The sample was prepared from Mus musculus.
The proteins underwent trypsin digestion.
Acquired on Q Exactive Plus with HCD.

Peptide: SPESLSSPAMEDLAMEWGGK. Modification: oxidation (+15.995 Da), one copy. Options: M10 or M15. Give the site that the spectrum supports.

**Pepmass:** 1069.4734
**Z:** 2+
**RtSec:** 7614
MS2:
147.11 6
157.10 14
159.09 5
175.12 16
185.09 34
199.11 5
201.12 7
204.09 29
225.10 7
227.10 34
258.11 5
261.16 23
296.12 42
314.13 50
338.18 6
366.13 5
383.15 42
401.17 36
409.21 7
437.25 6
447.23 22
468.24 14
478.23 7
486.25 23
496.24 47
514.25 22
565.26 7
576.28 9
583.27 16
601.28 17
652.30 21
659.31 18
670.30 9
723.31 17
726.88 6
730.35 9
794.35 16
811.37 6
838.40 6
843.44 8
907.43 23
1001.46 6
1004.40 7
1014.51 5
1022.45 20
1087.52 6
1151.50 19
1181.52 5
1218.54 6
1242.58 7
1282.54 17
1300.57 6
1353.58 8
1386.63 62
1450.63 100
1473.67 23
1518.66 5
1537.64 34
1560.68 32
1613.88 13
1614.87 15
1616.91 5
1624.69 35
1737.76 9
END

Site: M15. Peptide: SPESLSSPAMEDLAM(+15.99)EWGGK. A fit to y8+ at 907.43, y9+ at 1022.45 and y10+ at 1151.50 is obtained with M15 and not with M10.

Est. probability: 0.99
Marked peaks:
y13+	1450.63
y13-CH4SO+	1386.63
b3+	314.13
b5-H2O+	496.24
b3-H2O+	296.12
b4-H2O+	383.15
b4+	401.17
y15+	1624.69
int(PE)	227.10
b2+	185.09
y8+	907.43
a5+	486.25
y3+	261.16
y14-CH4SO+	1473.67
y4+	447.23
b5+	514.25
y9+	1022.45
y10+	1151.50
y6-CH4SO+	659.31
y6+	723.31
y11+	1282.54
b6+	601.28
b6-H2O+	583.27
y7+	794.35
a2+	157.10
y7-CH4SO+	730.35
b7-H2O+	670.30
y16+	1737.76
y5+	576.28
y12+	1353.58
int(SL)	201.12
y11-CH4SO+	1218.54
y1+	147.11
imm W	159.09
int(PE-CO)	199.11